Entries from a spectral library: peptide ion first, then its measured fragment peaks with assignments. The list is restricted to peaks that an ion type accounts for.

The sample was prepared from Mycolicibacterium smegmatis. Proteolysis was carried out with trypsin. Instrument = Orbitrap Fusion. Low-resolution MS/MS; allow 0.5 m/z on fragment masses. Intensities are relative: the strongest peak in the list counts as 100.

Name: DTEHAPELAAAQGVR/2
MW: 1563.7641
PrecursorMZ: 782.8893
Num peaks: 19
158.1 2 y1-17
175.0 13 y1
331.1 4 y3
346.2 3 b3
455.2 15 a4
483.2 27 b4
526.2 10 a5
530.4 3 y5
536.2 5 b5-18
554.2 29 b5
610.4 6 y12(2+)
672.5 4 y7
785.4 8 y8
1011.6 100 y10
1012.6 24 y10 M+1
1082.7 30 y11
1083.6 5 y11 M+1
1219.6 5 y12
1220.7 1 y12 M+1
Est. probability: 99%

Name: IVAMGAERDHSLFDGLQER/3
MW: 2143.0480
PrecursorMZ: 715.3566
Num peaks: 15
120.2 7 imm(F)
175.2 27 y1
185.2 48 a2
213.2 34 b2
284.3 17 b3
415.2 9 b4 or y3-17
584.5 12 b11(2+)
602.3 29 y5
672.5 9 b7
864.5 17 y7
865.5 40 y15(2+)
931.2 26 y16(2+)
966.7 100 y17(2+)
1016.3 21 y18(2+)
1201.7 7 y10
Est. probability: 99%

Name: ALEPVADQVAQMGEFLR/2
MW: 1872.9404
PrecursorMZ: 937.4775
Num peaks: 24
157.1 63 a2
175.2 48 y1
185.2 66 b2
286.2 17 a3
288.2 15 y2
314.2 13 b3
411.3 15 b4
435.2 17 y3
621.3 29 y5
622.3 15 y5 M+1
752.4 38 y6
753.4 11 y6 M+1
880.5 24 y7
881.4 13 y7 M+1
928.5 12 prec-18(2+)
951.5 100 y8
952.5 45 y8 M+1
1033.5 10 y9-17
1050.5 30 y9
1178.7 35 y10
1179.6 24 y10 M+1
1293.7 32 y11
1294.7 31 y11 M+1
1364.6 27 y12
Est. probability: 99%

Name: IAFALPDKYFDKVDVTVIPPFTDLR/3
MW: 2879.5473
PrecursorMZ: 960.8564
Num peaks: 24
120.2 9 imm(F)
136.1 5 imm(Y)
157.1 11 a2 or y1-18
175.1 21 y1
185.2 20 b2
288.2 49 y2
332.2 33 b3
403.2 37 y3 or b4
423.3 23 y7(2+)
488.3 10 a5
504.3 9 y4
516.2 7 b5
633.4 6 y5-18
651.3 9 y5
748.4 13 y6
827.4 6 y7-18
845.4 100 y7
846.4 42 y7 M+1
958.5 23 y8
1057.6 18 y9
1058.6 12 y9 M+1
1158.6 13 y10
1257.7 6 y11
1372.7 5 y12
Est. probability: 99%

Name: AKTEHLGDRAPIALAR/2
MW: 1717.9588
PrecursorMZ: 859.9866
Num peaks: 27
157.1 2 y1-18
158.2 6 y1-17
175.1 31 y1
200.2 4 b2
229.3 3 y2-17
342.3 2 y3-17
359.4 3 y3
434.4 10 y8(2+)
539.4 5 a5
567.4 8 b5
576.9 4 y11(2+)
640.4 10 y6
645.5 54 y12(2+) or b12(2+)
680.5 25 b6
681.4 10 b6 M+1
711.5 9 y7
737.5 17 b7
773.3 8 b15(2+)
851.3 100 prec-18(2+)
867.6 19 y8
965.6 2 y9-17
1008.6 2 b9
1022.7 17 y10-17
1062.6 3 b10-17
1135.7 7 y11-17
1136.8 3 y11-17 M+1
1261.7 3 a12
Est. probability: 99%